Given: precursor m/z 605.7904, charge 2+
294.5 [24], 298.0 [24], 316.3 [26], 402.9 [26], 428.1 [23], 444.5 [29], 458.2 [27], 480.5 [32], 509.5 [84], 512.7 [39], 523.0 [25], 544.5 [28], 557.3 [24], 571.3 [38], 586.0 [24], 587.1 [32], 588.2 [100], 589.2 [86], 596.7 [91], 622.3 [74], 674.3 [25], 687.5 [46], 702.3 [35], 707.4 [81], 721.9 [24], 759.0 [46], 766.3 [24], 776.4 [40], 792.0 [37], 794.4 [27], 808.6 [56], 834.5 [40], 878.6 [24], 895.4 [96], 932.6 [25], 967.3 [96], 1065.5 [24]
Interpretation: DAESWLNTFK [confident]
Calculated monoisotopic mass: 1209.5666 Da | Bonds covered: 5 of 9 | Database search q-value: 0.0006 | Precursor neutral mass: 1209.566 Da | Residues the ladder does not order: D1-A2, N7-K10
Peak assignments:
895.4 y7
596.7 precursor-H2O^2+
509.5 y4
622.3 y5
808.6 y6
512.7 y8^2+
702.3 b6
316.3 b3
402.9 b4
674.3 a6
298.0 b3-H2O

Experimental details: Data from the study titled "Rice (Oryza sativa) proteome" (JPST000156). Sample species: Oryza sativa. Recorded for this sample: material: undifferentiated cultured cells; extract: tryptic digest. The digest was prepared with trypsin. The experiment used LTQ Orbitrap as its mass spectrometer. The fragment scans are low resolution (about ±0.5 m/z).